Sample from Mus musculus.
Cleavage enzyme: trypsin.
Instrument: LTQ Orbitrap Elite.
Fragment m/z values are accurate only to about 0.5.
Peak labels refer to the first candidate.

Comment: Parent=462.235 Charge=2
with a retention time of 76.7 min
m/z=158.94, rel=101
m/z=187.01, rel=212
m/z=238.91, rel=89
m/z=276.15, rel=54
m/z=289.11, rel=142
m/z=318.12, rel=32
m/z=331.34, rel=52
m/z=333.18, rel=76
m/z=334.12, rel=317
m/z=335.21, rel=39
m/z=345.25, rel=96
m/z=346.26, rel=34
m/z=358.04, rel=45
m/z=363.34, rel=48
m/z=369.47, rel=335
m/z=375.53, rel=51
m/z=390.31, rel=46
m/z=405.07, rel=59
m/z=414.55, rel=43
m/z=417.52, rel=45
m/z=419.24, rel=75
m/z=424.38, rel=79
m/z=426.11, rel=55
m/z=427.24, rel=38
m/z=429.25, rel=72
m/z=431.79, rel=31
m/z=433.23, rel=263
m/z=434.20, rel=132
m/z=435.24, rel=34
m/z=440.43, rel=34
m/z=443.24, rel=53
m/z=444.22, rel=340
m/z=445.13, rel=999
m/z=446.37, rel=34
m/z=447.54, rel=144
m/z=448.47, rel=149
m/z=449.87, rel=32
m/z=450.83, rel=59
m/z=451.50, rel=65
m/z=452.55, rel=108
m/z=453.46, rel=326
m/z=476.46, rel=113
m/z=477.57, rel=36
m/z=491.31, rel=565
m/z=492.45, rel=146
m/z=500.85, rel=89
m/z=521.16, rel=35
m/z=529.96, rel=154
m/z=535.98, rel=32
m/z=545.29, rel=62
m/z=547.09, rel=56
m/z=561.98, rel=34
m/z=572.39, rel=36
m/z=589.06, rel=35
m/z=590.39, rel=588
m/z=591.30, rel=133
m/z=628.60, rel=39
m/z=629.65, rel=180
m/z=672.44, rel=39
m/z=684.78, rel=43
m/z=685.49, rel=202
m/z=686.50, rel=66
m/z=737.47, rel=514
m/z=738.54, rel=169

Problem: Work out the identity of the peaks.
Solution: 590.39 -> y5 | 491.31 -> y4 | 737.47 -> y6 | 369.47 -> y6^2 | 453.46 -> precursor-H2O^2 | 334.12 -> b3 | 433.23 -> b4 | 187.01 -> b2 | 738.54 -> y6 M+1 | 492.45 -> y4 M+1 | 591.30 -> b6 | 333.18 -> y2 | 572.39 -> y5-H2O

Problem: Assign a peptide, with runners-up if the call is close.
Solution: DAFVGTWK
Est. probability: 0.99

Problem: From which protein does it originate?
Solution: Fatty acid-binding protein, heart (Fabp3, P11404), residues 3 to 10 (not unique: other genes encoding it, 1).

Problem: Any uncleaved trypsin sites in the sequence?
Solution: There are none.